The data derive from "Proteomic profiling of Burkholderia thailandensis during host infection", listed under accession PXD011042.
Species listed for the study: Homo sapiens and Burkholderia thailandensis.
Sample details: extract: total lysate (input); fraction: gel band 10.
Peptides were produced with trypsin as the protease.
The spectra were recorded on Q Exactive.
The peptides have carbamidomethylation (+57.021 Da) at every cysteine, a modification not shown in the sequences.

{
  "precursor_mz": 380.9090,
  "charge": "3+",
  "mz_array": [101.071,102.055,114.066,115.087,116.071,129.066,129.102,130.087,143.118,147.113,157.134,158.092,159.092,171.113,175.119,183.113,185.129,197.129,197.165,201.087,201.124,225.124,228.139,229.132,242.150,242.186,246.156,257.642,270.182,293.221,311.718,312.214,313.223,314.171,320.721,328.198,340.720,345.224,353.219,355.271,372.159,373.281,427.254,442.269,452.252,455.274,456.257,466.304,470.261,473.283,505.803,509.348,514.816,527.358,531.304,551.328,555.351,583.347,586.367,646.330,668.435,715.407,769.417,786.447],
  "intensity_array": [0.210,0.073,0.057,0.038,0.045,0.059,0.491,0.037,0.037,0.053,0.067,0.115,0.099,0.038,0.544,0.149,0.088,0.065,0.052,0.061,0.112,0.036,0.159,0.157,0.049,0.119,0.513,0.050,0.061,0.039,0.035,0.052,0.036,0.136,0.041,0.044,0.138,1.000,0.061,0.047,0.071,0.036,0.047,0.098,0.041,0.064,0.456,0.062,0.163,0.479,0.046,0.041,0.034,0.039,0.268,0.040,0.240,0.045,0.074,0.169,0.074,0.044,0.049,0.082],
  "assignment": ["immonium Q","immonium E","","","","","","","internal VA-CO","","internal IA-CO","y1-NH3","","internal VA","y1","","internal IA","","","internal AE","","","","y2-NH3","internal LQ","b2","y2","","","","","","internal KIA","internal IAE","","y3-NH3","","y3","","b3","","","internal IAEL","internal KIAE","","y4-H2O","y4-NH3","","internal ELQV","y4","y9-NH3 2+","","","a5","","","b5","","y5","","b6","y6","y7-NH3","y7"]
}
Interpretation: IKIAELQVAR
Probability: 0.98
Also possible: none close
PTMs: none; Molecular formula: C51H93N15O14; Calculated mass: 1139.7026 Da; Mass error: +2.2 ppm; Share of listed intensity explained: 66%; Cleavages seen: 8 of 9; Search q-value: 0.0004; From protein: Large ribosomal subunit protein uL18 (rplR, Q2SU43); Location: 16-25; Measured neutral mass: 1139.705 Da; Residues whose order the peaks leave open: I1-K2